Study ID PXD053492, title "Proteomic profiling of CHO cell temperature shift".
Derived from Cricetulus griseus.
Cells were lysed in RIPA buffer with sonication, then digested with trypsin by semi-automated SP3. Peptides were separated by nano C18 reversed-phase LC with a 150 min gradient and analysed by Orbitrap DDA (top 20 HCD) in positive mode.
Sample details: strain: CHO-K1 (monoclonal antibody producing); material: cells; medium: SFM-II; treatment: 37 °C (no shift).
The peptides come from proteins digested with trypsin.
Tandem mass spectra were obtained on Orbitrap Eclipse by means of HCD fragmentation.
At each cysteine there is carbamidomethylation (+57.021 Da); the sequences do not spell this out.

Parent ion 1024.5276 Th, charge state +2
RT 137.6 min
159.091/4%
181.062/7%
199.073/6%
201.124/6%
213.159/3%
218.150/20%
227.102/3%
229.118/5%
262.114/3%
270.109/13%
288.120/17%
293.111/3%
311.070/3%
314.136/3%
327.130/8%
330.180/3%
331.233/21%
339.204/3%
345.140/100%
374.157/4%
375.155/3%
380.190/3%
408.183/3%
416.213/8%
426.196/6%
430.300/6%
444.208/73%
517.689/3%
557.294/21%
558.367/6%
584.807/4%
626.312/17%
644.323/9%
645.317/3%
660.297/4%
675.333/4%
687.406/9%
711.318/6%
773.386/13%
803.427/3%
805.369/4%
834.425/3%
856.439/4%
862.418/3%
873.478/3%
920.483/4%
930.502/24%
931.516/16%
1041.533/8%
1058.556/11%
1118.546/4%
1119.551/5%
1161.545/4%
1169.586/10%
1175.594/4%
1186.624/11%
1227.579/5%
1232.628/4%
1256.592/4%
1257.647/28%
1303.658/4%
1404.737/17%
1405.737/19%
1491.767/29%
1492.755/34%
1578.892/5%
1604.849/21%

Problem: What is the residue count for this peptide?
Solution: 19 residues long.

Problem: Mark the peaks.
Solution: immonium W (159.091), b2-H2O (199.073), y2-NH3 (201.124), internal-VL (213.159), y2 (218.150), b3-H2O (270.109), b3 (288.120), b4-H2O (327.130), y3 (331.233), b4 (345.140), a5 (416.213), b5-H2O (426.196), y4 (430.300), b5 (444.208), b6 (557.294), y5 (558.367), y10-H2O^2 (584.807), b7-H2O (626.312), b7 (644.323), y6 (687.406), b8-H2O (773.386), b9 (862.418), y7 (873.478), y8 (930.502), y9-NH3 (1041.533), y9 (1058.556), b11 (1118.546), b11+i (1119.551), y10-NH3 (1169.586), y10 (1186.624), y11 (1257.647), y12 (1404.737), y12+i (1405.737), y13 (1491.767), y14 (1604.849)

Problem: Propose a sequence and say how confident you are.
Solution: (+42.01)-SSAGVLSFAQQGWEQVLAK [0.99]

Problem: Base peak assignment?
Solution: m/z 345.140, ion b4, the first 4 residues (SSAG), charge 1+.

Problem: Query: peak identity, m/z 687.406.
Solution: mz=687.406; ion=y6; description=the last 6 residues (EQVLAK), charge 1+